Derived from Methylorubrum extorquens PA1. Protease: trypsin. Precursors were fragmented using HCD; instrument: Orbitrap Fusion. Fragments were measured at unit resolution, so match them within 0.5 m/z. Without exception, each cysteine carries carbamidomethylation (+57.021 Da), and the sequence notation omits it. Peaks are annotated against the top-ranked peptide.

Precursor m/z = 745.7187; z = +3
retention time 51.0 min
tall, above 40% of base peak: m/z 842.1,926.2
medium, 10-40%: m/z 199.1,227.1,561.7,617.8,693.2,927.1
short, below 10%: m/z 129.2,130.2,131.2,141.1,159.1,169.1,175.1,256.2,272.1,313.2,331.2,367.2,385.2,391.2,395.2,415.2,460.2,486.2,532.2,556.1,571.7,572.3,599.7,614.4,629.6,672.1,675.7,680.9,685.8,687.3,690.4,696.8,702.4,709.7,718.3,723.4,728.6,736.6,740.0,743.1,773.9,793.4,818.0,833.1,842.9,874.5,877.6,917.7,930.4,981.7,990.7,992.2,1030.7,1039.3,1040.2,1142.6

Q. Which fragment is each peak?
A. 175.1 is y1, 1142.6 is y10, 629.6 is y11++, 743.1 is y13++, 793.4 is y14++, 842.1 is y15++, 561.7 is y15+++, 877.6 is y16++, 926.2 is y17++, 617.8 is y17+++, 990.7 is y18++, 1039.3 is y19++, 693.2 is y19+++, 159.1 is b2, 385.2 is b4, 141.1 is b2-H2O, 367.2 is b4-H2O

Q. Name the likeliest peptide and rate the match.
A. SAPEPAPTNLDAIGQRDEVVR
Chance of being right: 99%

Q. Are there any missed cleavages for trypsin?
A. Missed sites: 1, after R16.